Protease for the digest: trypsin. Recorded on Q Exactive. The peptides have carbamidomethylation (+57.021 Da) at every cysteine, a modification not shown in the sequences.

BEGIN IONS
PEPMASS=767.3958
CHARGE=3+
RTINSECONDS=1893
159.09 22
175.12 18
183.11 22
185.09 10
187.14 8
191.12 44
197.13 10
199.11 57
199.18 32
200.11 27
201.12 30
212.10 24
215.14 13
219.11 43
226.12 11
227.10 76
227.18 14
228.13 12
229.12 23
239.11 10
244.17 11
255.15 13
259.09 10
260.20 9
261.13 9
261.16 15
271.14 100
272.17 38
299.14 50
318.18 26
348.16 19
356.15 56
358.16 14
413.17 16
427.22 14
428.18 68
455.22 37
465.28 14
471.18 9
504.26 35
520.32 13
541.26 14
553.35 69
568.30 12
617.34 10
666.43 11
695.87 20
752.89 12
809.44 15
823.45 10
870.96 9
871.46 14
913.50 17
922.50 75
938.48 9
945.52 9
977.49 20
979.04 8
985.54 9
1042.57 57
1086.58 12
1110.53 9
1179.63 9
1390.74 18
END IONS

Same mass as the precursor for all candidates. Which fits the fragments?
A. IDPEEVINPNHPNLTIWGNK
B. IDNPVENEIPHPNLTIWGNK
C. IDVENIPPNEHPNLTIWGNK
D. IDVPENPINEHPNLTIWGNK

It is A, IDPEEVINPNHPNLTIWGNK. Matching the b and y ions to the spectrum gives 13 for A, 8 for B, 8 for C and 9 for D.

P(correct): 99%
Peaks accounted for: y(2) at 261.16, y(3) at 318.18, y(4) at 504.26, y(5) at 617.34, y(8) at 945.52, y(9) at 1042.57, y(10) at 1179.63, y(12) at 1390.74, y(12)^2 at 695.87, y(13)^2 at 752.89, y(14)^2 at 809.44, b(2) at 229.12, b(4) at 455.22, a(2) at 201.12, a(4) at 427.22, internal PEE at 356.15, internal EEV at 358.16, internal DPEE at 471.18, internal PEEVI at 568.30, imm(W) at 159.09